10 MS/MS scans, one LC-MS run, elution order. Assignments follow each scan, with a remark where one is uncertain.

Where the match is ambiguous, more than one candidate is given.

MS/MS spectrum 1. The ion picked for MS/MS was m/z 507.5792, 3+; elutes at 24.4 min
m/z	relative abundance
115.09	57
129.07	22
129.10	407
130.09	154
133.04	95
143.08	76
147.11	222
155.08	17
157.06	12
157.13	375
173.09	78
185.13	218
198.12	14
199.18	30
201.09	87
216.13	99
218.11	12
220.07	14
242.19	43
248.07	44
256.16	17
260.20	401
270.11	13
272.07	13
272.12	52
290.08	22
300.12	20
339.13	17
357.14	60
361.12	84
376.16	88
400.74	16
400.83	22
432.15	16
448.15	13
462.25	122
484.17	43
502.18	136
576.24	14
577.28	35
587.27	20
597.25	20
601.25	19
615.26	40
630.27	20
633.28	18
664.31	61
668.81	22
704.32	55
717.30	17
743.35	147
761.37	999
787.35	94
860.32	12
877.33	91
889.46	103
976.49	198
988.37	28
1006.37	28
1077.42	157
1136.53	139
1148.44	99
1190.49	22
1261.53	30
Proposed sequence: LAAEC[Carbamidomethyl]SKPSDSDLK [0.99]
Identified fragments:
ion	m/z
internal-AA-CO	115.09
y1-H2O	129.10
y1-NH3	130.09
imm C(cam)	133.04
internal-AA	143.08
y1	147.11
a2	157.13
internal-AE-CO	173.09
b2	185.13
internal-SK-H2O	198.12
internal-AE	201.09
internal-SK	216.13
internal-C[Carbamidomethyl]S-CO	220.07
y2-H2O	242.19
internal-C[Carbamidomethyl]S	248.07
b3	256.16
y2	260.20
internal-EC[Carbamidomethyl]-H2O	272.07
internal-AAE	272.12
internal-EC[Carbamidomethyl]	290.08
internal-PSD	300.12
internal-AEC[Carbamidomethyl]	361.12
internal-C[Carbamidomethyl]SK	376.16
internal-AAEC[Carbamidomethyl]	432.15
internal-AEC[Carbamidomethyl]S	448.15
y4	462.25
internal-PSDSD	502.18
y5	577.28
internal-PSDSDL	615.26
y11^2	633.28
y6	664.31
y12^2	668.81
y13^2	704.32
y7-H2O	743.35
y7	761.37
y8	889.46
y9	976.49
y10	1136.53
b12	1261.53

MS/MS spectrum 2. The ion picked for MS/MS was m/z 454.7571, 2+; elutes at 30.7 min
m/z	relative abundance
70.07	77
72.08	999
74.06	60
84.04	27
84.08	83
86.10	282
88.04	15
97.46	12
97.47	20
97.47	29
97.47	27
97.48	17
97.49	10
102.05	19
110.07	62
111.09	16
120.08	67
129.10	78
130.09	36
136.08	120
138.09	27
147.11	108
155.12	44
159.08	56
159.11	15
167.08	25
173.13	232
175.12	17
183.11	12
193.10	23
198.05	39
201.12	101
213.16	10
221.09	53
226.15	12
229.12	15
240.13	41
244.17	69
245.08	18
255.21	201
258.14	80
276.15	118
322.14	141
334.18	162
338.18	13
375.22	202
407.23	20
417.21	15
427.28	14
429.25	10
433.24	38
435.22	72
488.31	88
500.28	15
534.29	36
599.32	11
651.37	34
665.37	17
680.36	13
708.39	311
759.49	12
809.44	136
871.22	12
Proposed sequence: VTGYIVEK [0.99]
Identified fragments:
ion	m/z
imm V	72.08
imm T	74.06
imm E-H2O	84.04
imm K-NH3	84.08
imm L/I	86.10
imm E	102.05
y1-H2O	129.10
y1-NH3	130.09
imm Y	136.08
y1	147.11
internal-TG	159.08
a2	173.13
b2-H2O	183.11
internal-GY-CO	193.10
b2	201.12
internal-IV	213.16
internal-GY	221.09
internal-VE	229.12
b3-H2O	240.13
b3	258.14
y2	276.15
internal-TGY	322.14
internal-GYI	334.18
y3	375.22
internal-GYIV	433.24
internal-TGYI	435.22
y4	488.31
b5	534.29
y5	651.37
y6	708.39
y7	809.44

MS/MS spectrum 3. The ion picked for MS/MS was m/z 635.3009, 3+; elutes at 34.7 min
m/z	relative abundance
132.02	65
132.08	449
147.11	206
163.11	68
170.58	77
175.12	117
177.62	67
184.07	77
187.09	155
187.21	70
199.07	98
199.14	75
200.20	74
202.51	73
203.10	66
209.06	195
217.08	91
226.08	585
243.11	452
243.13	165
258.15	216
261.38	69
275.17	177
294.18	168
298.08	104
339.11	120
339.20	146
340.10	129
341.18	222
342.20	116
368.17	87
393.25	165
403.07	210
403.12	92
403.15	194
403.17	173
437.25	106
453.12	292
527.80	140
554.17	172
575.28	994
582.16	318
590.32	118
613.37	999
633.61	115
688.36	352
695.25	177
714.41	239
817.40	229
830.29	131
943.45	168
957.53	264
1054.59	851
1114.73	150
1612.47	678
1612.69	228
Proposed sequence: NQMMDTEPDKTPLQQK [0.90]
Identified fragments:
ion	m/z
y1	147.11
b2-NH3	226.08
b2	243.11
y2-NH3	258.15
y2	275.17
internal-PLQ	339.20
internal-PDK	341.18
y9^2	527.80
y5	613.37
y6	714.41
y8	957.53
y9	1054.59
b14-NH3	1612.69

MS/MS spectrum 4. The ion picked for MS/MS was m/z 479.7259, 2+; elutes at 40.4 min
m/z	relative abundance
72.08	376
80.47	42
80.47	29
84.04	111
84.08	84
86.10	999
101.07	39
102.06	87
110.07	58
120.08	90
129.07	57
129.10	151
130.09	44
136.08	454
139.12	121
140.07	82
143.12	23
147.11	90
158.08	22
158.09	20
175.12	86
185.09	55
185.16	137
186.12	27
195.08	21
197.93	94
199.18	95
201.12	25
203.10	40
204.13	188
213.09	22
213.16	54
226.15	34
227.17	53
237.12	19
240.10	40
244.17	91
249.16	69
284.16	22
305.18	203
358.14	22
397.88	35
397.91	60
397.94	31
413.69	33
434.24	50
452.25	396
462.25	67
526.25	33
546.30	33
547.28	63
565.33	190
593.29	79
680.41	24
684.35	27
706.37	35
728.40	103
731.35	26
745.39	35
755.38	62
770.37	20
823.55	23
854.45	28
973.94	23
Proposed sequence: STLMFGM[Oxidation]R [0.75]; STLM[Oxidation]FGMR [0.10]
Identified fragments (top candidate):
ion	m/z
imm L/I	86.10
imm F	120.08
y1-NH3	158.09
y1	175.12
b3-H2O	284.16
y4-CH4SO	462.25
y4	526.25
y5-CH4SO	593.29
y6-CH4SO	706.37
y6	770.37
Looks chimeric with: ETYIFTGK (2+, m/z 479.75): y1 147.11, y2 204.13, y3 305.18, y4 452.25, y5 565.33, y6 728.40

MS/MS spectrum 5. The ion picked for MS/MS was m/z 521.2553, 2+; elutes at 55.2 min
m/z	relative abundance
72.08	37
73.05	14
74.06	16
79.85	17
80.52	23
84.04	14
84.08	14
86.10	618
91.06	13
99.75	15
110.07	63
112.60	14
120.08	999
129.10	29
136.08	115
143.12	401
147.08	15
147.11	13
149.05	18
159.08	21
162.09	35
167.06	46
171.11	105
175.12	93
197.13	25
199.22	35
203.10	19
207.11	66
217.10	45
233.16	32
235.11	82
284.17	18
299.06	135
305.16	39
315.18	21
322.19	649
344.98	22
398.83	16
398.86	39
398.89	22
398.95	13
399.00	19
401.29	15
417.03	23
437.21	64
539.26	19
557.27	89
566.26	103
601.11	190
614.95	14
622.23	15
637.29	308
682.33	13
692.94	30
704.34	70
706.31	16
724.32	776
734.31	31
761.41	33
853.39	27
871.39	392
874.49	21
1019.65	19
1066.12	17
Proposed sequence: GLFSAEDFR [0.90]
Identified fragments:
ion	m/z
imm E-H2O	84.04
imm L/I	86.10
imm F	120.08
a2	143.12
internal-SA	159.08
b2	171.11
y1	175.12
internal-FS-CO	207.11
internal-FS-H2O	217.10
internal-FS	235.11
y2-NH3	305.16
y2	322.19
y3	437.21
y4	566.26
y5	637.29
y6-H2O	706.31
y6	724.32
y7-H2O	853.39
y7	871.39

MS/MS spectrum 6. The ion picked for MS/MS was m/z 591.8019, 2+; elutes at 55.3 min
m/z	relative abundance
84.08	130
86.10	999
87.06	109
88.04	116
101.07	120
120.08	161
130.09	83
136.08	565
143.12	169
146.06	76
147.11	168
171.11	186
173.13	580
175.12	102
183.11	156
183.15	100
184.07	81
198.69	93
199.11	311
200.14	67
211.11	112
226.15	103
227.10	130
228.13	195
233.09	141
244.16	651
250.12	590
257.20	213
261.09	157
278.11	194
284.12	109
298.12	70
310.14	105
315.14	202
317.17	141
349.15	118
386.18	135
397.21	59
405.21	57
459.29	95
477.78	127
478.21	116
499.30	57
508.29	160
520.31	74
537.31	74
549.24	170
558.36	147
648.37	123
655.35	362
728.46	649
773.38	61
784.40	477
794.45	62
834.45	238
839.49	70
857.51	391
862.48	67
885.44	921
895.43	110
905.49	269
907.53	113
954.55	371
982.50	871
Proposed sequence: NYAWQYLPK [0.99]
Identified fragments:
ion	m/z
imm K-NH3	84.08
imm L/I	86.10
a1	87.06
imm Q	101.07
y1-NH3	130.09
imm Y	136.08
y1	147.11
y2-H2O	226.15
y2	244.16
a2	250.12
b2-NH3	261.09
b2	278.11
b3	349.15
internal-AWQ	386.18
internal-QYL	405.21
internal-WQY	478.21
y4	520.31
internal-YAWQ	549.24
y5	648.37
y6	834.45
y7	905.49
Looks chimeric with: LNPEGLVQLAK (2+, m/z 591.35): b2 228.13, y4 459.29, y5 558.36, y7 728.46, y8 857.51, y9 954.55

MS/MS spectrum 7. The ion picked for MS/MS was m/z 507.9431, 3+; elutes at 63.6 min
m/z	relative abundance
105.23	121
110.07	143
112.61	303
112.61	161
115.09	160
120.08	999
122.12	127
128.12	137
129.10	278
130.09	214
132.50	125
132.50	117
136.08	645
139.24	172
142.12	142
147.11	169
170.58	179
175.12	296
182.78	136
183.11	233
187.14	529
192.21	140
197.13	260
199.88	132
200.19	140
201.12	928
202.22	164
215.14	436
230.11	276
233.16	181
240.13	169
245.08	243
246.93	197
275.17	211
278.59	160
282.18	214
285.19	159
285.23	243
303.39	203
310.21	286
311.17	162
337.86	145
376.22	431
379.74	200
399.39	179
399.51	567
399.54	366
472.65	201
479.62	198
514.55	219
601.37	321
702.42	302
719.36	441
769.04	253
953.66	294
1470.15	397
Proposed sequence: ITLFSLQDEVTQK [0.90]
Identified fragments:
ion	m/z
imm F	120.08
y1-H2O	129.10
y1-NH3	130.09
y1	147.11
a2	187.14
b2-H2O	197.13
b2	215.14
y2	275.17
b3-H2O	310.21
y3	376.22
y6	719.36

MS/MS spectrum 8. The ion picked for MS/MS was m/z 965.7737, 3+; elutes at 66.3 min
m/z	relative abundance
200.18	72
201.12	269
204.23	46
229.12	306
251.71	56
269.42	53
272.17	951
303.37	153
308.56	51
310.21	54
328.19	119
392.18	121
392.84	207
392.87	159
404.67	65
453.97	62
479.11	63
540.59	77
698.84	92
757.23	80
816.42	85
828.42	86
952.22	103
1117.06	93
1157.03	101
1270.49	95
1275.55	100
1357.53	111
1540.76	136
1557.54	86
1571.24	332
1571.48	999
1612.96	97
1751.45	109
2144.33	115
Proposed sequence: EVVYIDIVNDQLHSASDYDATC[Carbamidomethyl]DPR [0.60]
Identified fragments:
ion	m/z
a2	201.12
b2	229.12
y2	272.17
b3	328.19
internal-YID	392.18
y11	1270.49
y22-H2O^2	1275.55
y12	1357.53

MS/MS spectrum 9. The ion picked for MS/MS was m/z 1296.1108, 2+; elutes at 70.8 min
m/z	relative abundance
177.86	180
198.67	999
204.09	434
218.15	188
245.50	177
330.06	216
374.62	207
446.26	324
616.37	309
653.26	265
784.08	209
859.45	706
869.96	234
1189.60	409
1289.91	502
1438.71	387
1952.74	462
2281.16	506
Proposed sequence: FFDNEISSNVYSSEINEGLEVAK [0.90]
Identified fragments:
ion	m/z
y2	218.15
y4	446.26
y6	616.37
b5	653.26
y8	859.45
y13	1438.71

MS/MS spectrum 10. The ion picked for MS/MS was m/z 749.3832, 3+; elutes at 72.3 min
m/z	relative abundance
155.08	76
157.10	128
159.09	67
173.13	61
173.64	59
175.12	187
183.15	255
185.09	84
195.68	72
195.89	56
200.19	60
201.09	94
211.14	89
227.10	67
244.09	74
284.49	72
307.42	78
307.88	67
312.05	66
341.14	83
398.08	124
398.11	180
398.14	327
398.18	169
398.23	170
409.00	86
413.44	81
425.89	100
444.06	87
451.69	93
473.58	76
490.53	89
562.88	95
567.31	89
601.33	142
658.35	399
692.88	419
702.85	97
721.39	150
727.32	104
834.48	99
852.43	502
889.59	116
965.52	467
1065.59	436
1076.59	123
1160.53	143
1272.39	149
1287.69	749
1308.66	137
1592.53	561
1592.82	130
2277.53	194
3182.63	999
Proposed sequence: SPQDAEVLVENVLGHGPTLDR [0.90]
Identified fragments:
ion	m/z
a2	157.10
y1	175.12
b2	185.09
internal-PQD	341.14
y5	601.33
y6	658.35
b7	727.32
y8	852.43
y9	965.52

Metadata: Sample: Schistosoma mansoni. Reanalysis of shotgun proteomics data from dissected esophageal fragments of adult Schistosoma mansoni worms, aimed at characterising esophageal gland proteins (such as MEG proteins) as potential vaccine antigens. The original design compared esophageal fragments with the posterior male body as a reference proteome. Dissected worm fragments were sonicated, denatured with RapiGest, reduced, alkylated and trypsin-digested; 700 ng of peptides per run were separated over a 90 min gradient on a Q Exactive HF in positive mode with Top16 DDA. Digest: trypsin. The experiment used Q Exactive HF as its mass spectrometer.